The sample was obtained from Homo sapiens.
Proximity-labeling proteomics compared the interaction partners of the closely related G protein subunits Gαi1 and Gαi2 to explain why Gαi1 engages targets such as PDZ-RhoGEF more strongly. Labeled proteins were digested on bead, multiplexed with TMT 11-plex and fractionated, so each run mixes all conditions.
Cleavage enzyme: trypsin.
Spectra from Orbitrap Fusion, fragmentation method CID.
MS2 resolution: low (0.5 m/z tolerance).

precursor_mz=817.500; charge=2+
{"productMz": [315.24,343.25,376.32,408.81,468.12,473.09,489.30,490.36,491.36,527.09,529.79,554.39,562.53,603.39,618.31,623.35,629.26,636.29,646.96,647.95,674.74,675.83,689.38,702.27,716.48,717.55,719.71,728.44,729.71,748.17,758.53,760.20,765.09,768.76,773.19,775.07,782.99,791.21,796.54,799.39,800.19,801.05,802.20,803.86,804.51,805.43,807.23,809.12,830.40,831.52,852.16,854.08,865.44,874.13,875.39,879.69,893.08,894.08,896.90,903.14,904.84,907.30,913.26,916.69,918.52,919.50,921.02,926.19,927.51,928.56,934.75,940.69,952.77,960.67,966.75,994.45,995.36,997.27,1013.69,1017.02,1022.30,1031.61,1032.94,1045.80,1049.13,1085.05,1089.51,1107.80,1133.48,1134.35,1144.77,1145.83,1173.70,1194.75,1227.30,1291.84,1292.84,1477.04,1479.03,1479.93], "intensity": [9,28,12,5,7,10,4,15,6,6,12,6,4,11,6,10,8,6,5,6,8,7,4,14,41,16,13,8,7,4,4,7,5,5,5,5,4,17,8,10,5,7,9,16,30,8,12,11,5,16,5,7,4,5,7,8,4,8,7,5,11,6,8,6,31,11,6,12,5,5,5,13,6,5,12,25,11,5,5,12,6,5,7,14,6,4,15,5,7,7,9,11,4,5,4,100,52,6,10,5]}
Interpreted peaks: y1+ +K[TMT6plex] 376.32 | y2+ +N 490.36 | y3+ +I 603.39 | y4+ +L 716.48 | y5+ +D 831.52 | y6+ +Y 994.45 | y7+ +L 1107.80 | y7++ 554.39 | y8+ +S 1194.75 | y9+ +P 1291.84 | b1+ +[TMT6plex]-L 343.25 | b6+ 918.52 | b7+ +L 1031.61 | b8+ +I 1144.77 | b7-H2O+ 1013.69 | a1+ 315.24 | y2+ isotope 491.36 | y4+ isotope 717.55 | b6+ isotope 919.50 | y6+ isotope 995.36 | y9+ isotope 1292.84
Leading candidate: [TMT6plex]-LPSLYDLINK[TMT6plex]
ID confidence: 99%
Modifications: a TMT 6/10/11-plex tag on the N-terminus and a TMT 6/10/11-plex tag on K10
Theoretical neutral mass: 1632.9856 Da
Explained intensity: 41%
Bond coverage: 9 of 9
Species: Homo sapiens